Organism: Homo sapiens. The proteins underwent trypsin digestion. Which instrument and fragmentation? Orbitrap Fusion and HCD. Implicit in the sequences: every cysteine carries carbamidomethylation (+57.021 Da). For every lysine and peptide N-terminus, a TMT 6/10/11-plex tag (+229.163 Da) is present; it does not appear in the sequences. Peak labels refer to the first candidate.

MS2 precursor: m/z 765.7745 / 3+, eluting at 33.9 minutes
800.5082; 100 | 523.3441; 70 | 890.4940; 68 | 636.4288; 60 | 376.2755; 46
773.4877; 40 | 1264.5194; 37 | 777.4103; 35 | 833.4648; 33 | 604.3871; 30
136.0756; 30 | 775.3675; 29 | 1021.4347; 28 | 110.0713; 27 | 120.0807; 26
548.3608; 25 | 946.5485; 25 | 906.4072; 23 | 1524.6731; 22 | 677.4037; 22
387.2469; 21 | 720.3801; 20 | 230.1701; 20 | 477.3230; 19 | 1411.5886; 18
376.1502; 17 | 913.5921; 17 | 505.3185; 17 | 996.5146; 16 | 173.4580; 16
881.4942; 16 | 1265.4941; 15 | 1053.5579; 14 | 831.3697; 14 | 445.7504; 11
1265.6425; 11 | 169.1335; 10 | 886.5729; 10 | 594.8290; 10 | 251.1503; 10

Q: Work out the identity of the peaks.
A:
ion	m/z
y1	376.2755
y2	505.3185
y3	604.3871
y5	800.5082
y6	913.5921
b5	777.4103
b6	890.4940
b7	1053.5579
b9-H2O	1265.6425
imm(F)	120.0807
imm(Y)	136.0756
cleaved tag	230.1701

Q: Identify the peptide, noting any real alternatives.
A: QNASFLYETVLPVVEK
Estimated probability: 99%
Apparently also in the isolation window: VSEDDMDQDFLHLFK/3 at m/z 766.39, with y2 523.3441, y3 636.4288, y4 773.4877, b5 775.3675, y5 886.5729, b6 906.4072, b7 1021.4347, b9 1264.5194, b10 1411.5886, b11 1524.6731